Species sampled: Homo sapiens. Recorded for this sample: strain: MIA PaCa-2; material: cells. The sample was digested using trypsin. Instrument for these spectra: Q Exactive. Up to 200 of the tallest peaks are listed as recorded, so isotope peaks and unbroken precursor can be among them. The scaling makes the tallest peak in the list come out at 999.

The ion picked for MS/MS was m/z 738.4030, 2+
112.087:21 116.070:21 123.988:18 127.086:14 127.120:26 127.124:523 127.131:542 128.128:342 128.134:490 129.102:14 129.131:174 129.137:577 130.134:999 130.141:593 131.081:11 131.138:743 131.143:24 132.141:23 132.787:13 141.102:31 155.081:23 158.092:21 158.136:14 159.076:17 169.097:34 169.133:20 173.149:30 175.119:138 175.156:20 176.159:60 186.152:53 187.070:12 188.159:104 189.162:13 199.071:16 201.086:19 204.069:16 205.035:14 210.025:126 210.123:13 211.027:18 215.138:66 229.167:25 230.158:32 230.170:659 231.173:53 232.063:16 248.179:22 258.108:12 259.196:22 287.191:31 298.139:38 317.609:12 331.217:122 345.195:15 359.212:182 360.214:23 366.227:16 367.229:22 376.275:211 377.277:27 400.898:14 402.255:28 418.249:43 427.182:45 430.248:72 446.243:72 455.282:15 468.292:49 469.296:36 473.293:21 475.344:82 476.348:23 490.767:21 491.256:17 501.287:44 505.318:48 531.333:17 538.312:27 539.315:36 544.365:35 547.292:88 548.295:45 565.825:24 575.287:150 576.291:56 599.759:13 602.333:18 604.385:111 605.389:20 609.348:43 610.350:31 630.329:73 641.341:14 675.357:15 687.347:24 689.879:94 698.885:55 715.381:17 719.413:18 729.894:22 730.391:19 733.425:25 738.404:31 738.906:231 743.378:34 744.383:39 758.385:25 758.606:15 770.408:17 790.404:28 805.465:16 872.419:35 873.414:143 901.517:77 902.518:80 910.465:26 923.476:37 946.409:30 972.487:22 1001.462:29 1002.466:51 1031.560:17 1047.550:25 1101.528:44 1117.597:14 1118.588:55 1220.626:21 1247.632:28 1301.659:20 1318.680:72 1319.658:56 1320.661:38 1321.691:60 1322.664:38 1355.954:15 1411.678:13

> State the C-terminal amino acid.
Lysine (K)

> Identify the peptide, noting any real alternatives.
[+229.1629]-ESEPAEEVK[+229.1629] (prob. 0.99)

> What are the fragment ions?
130.13	reporter
131.14	reporter
230.17	whole tag
130.14	reporter
129.14	reporter
127.13	reporter
127.12	reporter
128.13	reporter
128.13	reporter
376.28	y1
359.21	b1
129.13	reporter
575.29	b3
331.22	a1
604.39	y3
547.29	a3
475.34	y2
902.52	y6 M+1
901.52	y6
446.24	b2
576.29	b3 M+1
231.17	whole tag M+1
548.30	a3 M+1
427.18	internal EPAE
418.25	a2
298.14	internal EPA
872.42	b6
743.38	b5
738.40	parent 2+
1001.46	b7
377.28	y1 M+1
127.12	reporter
733.43	y4
131.14	reporter
360.21	b1 M+1
132.14	reporter M+1
476.35	y2 M+1
729.89	parent-NH3 2+
605.39	y3 M+1
730.39	parent-NH3 2+ M+1
715.38	a5
1117.60	y8

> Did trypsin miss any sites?
Count: 0.